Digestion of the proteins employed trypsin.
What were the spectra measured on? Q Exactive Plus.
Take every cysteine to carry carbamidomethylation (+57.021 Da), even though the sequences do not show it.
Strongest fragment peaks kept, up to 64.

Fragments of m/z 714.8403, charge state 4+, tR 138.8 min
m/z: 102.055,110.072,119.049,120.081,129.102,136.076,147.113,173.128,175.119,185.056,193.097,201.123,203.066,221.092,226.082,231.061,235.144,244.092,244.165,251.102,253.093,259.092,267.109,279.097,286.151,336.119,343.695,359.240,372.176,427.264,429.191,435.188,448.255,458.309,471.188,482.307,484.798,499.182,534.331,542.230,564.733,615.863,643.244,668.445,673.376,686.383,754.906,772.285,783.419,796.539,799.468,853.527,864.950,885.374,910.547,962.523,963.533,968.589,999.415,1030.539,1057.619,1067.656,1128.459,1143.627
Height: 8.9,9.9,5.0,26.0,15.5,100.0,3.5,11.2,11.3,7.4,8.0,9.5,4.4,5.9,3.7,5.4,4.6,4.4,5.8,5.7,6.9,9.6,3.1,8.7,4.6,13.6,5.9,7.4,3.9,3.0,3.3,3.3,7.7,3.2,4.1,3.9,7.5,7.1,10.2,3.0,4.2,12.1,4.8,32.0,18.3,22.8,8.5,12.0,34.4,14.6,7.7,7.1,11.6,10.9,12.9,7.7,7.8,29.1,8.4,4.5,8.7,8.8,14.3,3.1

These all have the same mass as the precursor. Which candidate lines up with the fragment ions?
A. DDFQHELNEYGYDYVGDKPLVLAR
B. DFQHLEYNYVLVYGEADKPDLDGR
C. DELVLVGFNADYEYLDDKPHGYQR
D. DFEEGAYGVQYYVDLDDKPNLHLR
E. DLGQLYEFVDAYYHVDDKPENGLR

A = DDFQHELNEYGYDYVGDKPLVLAR. b and y ions with a match: 21 for A, 1 for B, 1 for C, 1 for D and 1 for E.

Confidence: near certain
Fragment matches: imm E at 102.055; imm H at 110.072; imm F at 120.081; imm Y at 136.076; y(1) at 175.119; YG-CO internal at 193.097; a(2) at 203.066; YG internal at 221.092; NE-H2O internal at 226.082; b(2) at 231.061; NE internal at 244.092; YD-CO internal at 251.102; HE internal at 267.109; YD internal at 279.097; GYD internal at 336.119; y(3) at 359.240; DYVG internal at 435.188; y(4) at 458.309; y(9)++ at 484.798; YGYD internal at 499.182; y(10)++ at 534.331; b(9)++ at 564.733; y(11)++ at 615.863; b(5) at 643.244; y(6) at 668.445; y(12)++ at 673.376; y(13)++ at 754.906; b(6) at 772.285; y(14)++ at 783.419; y(7) at 796.539; y(15)++ at 864.950; b(7) at 885.374; y(9) at 968.589; b(8) at 999.415; y(10) at 1067.656; b(9) at 1128.459